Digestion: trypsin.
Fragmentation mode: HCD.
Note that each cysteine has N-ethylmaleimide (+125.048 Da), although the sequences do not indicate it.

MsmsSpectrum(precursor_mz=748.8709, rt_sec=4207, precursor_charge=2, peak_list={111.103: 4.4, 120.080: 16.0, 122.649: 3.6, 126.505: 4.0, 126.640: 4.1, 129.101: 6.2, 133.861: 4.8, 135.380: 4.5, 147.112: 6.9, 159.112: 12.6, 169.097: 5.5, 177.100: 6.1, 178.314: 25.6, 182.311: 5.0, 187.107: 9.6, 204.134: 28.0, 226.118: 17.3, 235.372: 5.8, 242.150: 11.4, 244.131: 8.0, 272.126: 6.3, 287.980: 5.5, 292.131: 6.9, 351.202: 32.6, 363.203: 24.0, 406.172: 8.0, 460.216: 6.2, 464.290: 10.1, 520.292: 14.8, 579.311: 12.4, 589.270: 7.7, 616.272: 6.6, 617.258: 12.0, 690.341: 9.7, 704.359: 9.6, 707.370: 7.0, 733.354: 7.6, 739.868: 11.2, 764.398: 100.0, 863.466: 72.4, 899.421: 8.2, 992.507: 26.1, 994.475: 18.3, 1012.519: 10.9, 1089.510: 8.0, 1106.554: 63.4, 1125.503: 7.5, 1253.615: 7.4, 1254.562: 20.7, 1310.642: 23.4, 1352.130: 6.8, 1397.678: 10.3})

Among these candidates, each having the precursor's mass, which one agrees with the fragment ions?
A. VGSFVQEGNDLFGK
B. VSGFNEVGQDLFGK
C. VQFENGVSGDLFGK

The answer is B. Matched b and y ions by option: 9 for A, 16 for B and 6 for C.

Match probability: 0.99
Peak annotations:
764.398,y7
863.466,y8
1106.554,y10
351.202,y3
204.134,y2
992.507,y9
1310.642,y12
226.118,b3-H2O
120.080,immonium F
159.112,a2
579.311,y5
617.258,b6-NH3
739.868,precursor-H2O++
1397.678,y13
464.290,y4
690.341,y6-NH3
187.107,b2
406.172,internal-SGFN
1089.510,y10-NH3
244.131,b3
733.354,b7
1253.615,y11
707.370,y6
292.131,internal-SGF
147.112,y1
616.272,b6-H2O
129.101,y1-H2O
169.097,b2-H2O